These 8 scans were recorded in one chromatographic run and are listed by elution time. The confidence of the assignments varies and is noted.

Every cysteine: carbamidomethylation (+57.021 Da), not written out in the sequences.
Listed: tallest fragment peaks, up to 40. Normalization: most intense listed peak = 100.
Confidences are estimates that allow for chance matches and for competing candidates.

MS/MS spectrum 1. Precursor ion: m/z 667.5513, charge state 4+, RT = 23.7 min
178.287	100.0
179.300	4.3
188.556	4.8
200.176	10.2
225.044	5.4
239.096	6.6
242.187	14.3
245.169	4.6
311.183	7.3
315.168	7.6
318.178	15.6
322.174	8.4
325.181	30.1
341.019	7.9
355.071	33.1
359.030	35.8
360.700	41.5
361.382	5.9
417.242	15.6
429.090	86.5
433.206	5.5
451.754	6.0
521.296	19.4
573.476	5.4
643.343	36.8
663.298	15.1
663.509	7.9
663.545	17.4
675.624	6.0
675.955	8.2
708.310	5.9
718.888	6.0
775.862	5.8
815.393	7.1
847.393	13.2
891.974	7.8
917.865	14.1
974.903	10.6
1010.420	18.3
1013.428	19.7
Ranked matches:
#1 RLNHQAISATHCCE(+14.02)CGDPIDE(+14.02)R	35%
Annotated peaks: y2 318.178, y5²⁺ 322.174, b5²⁺ 325.181, b6²⁺ 360.700, b7²⁺ 417.242, y3 433.206, b8-H2O²⁺ 451.754, b4 521.296, y5 643.343, precursor-NH3⁴⁺ 663.298, precursor-NH3⁴⁺ isotope 663.545, b17³⁺ 675.624, b17³⁺ isotope 675.955, y7 815.393, y15²⁺ 917.865

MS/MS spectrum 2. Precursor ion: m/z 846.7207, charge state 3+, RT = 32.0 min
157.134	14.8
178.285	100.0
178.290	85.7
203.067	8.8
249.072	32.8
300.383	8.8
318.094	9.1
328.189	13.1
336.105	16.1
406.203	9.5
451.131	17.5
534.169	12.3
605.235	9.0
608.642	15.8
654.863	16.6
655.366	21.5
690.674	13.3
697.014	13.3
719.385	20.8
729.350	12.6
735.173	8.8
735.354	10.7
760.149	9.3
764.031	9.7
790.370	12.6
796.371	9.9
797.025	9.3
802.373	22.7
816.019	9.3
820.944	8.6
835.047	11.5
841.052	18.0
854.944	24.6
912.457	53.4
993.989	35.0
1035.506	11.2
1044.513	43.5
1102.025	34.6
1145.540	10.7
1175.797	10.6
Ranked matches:
#1 RFHTLSGGKPQVEGAE(+14.02)DYTDSDD	35%
Annotated peaks: int(DS) 203.067, y2 249.072, y3-H2O 318.094, b5²⁺ 328.189, y3 336.105, y4 451.131, y5-H2O 534.169, b12²⁺ 654.863, b5 655.366, b13²⁺ 719.385, precursor-NH3³⁺ 841.052, b16²⁺ 854.944, b17²⁺ 912.457, b18²⁺ 993.989, b19-H2O²⁺ 1035.506, b19²⁺ 1044.513, b20²⁺ 1102.025, b21²⁺ 1145.540

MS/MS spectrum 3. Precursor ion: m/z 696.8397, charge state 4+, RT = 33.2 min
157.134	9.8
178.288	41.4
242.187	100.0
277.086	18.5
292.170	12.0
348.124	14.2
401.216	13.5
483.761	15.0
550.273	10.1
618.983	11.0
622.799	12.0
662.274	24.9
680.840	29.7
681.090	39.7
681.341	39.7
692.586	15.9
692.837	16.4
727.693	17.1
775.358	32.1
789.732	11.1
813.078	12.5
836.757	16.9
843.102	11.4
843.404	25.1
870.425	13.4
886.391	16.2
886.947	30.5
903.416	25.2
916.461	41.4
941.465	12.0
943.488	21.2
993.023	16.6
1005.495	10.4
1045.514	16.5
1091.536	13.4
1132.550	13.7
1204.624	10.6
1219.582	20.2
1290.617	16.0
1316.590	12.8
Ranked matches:
#1 M(+15.99)EAAGKPTDKPNLVCGPVQICW(+31.99)HK	40%
Annotated peaks: b2 277.086, b3 348.124, y8²⁺ 550.273, y4 662.274, precursor-CH4SO⁴⁺ 680.840, precursor-CH4SO⁴⁺ isotope 681.090, precursor-CH4SO⁴⁺ 2nd isotope 681.341, precursor-NH3⁴⁺ 692.586, precursor-NH3⁴⁺ isotope 692.837, y18³⁺ 727.693, y5 775.358, y21³⁺ 813.078, y22³⁺ 836.757, b16²⁺ 843.404, y14²⁺ 870.425, y6-NH3 886.391, y6 903.416, b18²⁺ 941.465, b19²⁺ 1005.495, y10 1316.590

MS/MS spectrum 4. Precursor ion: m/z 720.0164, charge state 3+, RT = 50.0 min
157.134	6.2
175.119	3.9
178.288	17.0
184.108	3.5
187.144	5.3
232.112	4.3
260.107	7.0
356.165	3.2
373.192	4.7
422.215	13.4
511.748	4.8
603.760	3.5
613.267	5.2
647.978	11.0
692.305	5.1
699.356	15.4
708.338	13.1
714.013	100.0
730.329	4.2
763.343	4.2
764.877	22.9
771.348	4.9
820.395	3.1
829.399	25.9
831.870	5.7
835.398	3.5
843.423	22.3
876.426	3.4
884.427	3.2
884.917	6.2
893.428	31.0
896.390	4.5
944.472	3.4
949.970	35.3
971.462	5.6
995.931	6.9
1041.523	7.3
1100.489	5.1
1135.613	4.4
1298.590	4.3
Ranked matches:
#1 QMLQEMGRE(+14.02)PTPEELAER	50%
#2 QMLQEMGR(+14.02)EPTPEELAER	35%
The site of the modification is ambiguous.
Annotated peaks (first sequence): y1 175.119, a2 232.112, b2 260.107, b3-NH3 356.165, b3 373.192, y7²⁺ 422.215, b5-NH3 613.267, y12²⁺ 699.356, precursor-H2O³⁺ 714.013, y13²⁺ 764.877, y14-H2O²⁺ 820.395, y14²⁺ 829.399, y7 843.423, y15-H2O²⁺ 884.427, y15-NH3²⁺ 884.917, y15²⁺ 893.428, y8 944.472, y16²⁺ 949.970, y9 1041.523, b9-NH3 1100.489, b11-NH3 1298.590

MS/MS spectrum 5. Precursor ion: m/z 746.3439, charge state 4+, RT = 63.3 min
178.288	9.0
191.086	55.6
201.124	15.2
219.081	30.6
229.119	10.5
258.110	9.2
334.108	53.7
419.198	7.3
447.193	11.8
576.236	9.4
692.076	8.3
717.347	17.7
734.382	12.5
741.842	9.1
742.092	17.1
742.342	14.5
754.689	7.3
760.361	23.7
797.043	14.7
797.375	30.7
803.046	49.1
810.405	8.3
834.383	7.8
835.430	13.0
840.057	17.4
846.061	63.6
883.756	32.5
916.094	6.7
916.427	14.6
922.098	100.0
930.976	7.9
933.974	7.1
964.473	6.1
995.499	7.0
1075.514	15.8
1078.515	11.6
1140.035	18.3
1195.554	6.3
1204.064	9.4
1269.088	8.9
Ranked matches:
#1 SMDLEQECEQLRE(+14.02)ELNETNSETKR	35%
#2 SMDLEQECEQLREE(+14.02)LNETNSETKR	35%
#3 SMDLEQECEQLR(+14.02)EELNETNSETKR	15%
The site of the modification is ambiguous.
Annotated peaks (first sequence): a2 191.086, int(DL-CO) 201.124, b2 219.081, int(DL) 229.119, int(EQ) 258.110, b3 334.108, a4 419.198, b4 447.193, b5 576.236, y17³⁺ 717.347, y6 734.382, precursor-H2O⁴⁺ 741.842, precursor-NH3⁴⁺ 742.092, precursor-NH3⁴⁺ isotope 742.342, y18³⁺ 760.361, y19³⁺ 803.046, y13²⁺ 810.405, y7 835.430, y20³⁺ 846.061, y21³⁺ 883.756, y22³⁺ 922.098, y15²⁺ 930.976, y8 964.473, y16²⁺ 995.499, y17²⁺ 1075.514, y9 1078.515, y18²⁺ 1140.035, y19-NH3²⁺ 1195.554, y19²⁺ 1204.064

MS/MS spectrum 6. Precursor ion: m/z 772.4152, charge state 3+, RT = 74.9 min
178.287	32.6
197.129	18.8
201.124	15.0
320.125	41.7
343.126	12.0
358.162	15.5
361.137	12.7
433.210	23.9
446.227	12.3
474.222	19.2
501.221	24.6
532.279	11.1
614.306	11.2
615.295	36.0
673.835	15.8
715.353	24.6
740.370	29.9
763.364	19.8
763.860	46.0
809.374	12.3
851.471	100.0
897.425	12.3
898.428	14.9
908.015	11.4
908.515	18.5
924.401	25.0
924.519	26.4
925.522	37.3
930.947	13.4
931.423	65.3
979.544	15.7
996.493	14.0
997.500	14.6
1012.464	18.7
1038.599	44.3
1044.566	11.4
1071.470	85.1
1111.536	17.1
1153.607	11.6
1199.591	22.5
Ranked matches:
#1 DLEE(+14.02)IPDNVIADLDIHPVKR	40%
Annotated peaks: a2 201.124, b3 358.162, b4 501.221, b5 614.306, y15²⁺ 851.471, y16²⁺ 908.015, y16²⁺ isotope 908.515, y17²⁺ 979.544

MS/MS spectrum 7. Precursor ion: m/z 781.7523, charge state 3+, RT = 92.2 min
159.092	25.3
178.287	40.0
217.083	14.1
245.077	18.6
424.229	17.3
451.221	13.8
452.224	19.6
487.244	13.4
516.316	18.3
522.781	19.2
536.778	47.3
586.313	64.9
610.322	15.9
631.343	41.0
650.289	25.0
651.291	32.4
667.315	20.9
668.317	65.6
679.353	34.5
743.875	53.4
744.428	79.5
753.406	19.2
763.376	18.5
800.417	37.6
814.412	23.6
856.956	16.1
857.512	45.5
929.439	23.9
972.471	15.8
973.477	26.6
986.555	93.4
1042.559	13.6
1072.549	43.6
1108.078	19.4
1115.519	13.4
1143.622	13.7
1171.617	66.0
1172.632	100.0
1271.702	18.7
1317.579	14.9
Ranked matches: no reliable match

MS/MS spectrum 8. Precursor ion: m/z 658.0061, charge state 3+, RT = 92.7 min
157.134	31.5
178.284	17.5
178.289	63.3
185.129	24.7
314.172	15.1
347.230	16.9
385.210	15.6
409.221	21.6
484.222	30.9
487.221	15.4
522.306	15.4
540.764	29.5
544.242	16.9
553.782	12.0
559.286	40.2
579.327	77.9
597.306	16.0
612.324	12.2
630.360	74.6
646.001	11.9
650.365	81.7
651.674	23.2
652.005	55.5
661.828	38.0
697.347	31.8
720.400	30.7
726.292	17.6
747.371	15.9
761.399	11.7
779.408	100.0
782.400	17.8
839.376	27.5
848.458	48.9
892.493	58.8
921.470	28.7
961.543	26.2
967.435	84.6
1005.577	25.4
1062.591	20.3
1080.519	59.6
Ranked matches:
#1 KDLSEELQILEAGLFSR with an aluminium ion in place of three protons (+23.958 Da); the site is not settled	90%
Annotated peaks: int(LEA) 314.172, y3 409.221, b8²⁺ 484.222, y4 522.306, b9²⁺ 540.764, y5 579.327, b10²⁺ 597.306, y6 650.365, precursor-H2O³⁺ 652.005, b11²⁺ 661.828, b12²⁺ 697.347, b6 726.292, y7-H2O 761.399, y7 779.408, b14²⁺ 782.400, b7 839.376, y8 892.493, b8 967.435, y9 1005.577, b9 1080.519

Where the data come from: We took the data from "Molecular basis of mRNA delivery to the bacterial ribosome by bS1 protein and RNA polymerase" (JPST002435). Species of origin: Escherichia coli. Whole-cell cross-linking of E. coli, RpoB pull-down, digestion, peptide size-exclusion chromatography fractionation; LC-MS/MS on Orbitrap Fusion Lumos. Conditions of this sample: fraction: peptide SEC fraction 8. The enzyme used for digestion was trypsin. Instrument = Orbitrap Fusion Lumos; fragmentation = HCD.